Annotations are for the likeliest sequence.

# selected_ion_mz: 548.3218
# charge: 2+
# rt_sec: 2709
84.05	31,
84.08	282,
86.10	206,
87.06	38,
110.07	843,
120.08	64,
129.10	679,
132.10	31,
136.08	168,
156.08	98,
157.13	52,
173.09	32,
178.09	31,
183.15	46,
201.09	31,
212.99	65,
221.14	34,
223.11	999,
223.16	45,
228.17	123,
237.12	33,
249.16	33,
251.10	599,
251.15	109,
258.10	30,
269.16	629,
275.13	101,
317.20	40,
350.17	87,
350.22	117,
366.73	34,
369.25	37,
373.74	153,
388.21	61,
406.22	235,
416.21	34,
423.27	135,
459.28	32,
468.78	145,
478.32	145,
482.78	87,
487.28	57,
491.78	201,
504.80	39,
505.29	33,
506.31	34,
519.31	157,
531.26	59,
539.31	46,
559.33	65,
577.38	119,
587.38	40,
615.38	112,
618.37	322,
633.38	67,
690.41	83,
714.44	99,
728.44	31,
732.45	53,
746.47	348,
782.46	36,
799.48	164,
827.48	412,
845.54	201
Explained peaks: 132.10 (y1), 269.16 (y2), 406.22 (y3), 519.31 (y4), 618.37 (y5), 746.47 (y6), 373.74 (y6++), 845.54 (y7), 423.27 (y7++), 504.80 (y8++), 251.10 (b2), 350.17 (b3), 690.41 (b6), 827.48 (b7), 482.78 (b8++), 388.21 (y3-H2O), 559.33 (b5-H2O), 223.11 (a2), 799.48 (a7), 539.31 (parent-H2O++), 228.17 (int. VK), 275.13 (int. HH), 350.22 (int. VLH), 487.28 (int. VLHH), 84.08 (imm K-NH3), 86.10 (imm L/I), 110.07 (imm H), 136.08 (imm Y)
Best hit: SYVKVLHHL, probability 0.99
Theoretical neutral mass: 1094.6237 Da
Mass error: +4.9 ppm
Taxon: Homo sapiens
Measured neutral mass: 1094.629 Da
Stretches of unproven order: none

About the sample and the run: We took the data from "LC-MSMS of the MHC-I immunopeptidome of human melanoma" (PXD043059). Organism: Homo sapiens. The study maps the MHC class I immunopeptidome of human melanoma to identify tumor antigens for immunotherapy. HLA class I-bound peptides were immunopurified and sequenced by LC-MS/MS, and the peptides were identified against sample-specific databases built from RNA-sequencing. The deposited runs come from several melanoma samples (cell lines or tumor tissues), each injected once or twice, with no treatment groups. Conditions of this sample: extract: MHC class I immunoprecipitated peptides. The samples were not digested with a protease. Instrument of acquisition: orbitrap.